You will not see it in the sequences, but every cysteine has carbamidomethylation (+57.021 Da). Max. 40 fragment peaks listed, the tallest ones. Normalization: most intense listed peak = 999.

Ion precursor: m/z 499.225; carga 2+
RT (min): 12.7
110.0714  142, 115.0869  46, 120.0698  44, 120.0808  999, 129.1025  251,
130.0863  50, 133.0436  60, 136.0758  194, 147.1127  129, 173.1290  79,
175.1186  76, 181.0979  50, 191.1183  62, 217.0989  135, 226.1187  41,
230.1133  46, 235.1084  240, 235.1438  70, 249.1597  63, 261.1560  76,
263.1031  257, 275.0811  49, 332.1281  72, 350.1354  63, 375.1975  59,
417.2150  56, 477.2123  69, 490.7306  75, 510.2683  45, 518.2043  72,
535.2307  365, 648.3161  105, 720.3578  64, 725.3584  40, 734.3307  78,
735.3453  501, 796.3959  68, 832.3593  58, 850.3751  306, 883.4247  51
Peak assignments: 120.0808 is immonium F, 735.3453 is y6, 535.2307 is y4, 850.3751 is y7, 263.1031 is b2, 129.1025 is y1-H2O, 235.1084 is a2, 147.1127 is y1, 648.3161 is y5, 261.1560 is y2, 332.1281 is b3-H2O, 518.2043 is y4-NH3, 350.1354 is b3, 133.0436 is immonium C(cam), 375.1975 is y3, 832.3593 is y7-H2O, 130.0863 is y1-NH3, 275.0811 is int(CN)
Leading candidate: FDSICNNK
Certainty: 99%
Other possibilities: n/a
Mods: only the fixed ones; Chemical formula: C41H64N12O15S; Explained intensity: 70%; Bonds covered: 7 of 7; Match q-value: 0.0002; Precursor neutral mass: 996.435 Da; Peptide ends: one end was not made by the enzyme; Order not fixed by the main ion series: none

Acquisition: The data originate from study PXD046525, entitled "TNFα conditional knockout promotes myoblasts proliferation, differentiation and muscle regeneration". Taxonomy: Mus musculus. Conditions of this sample: material: primary myoblasts; genotype: floxed control (Tnf flox); time: 2 days differentiation; extract: cytoplasmic protein fraction. Digestion enzyme: trypsin. The instrument in this experiment was Orbitrap Exploris 480; ions were fragmented by HCD.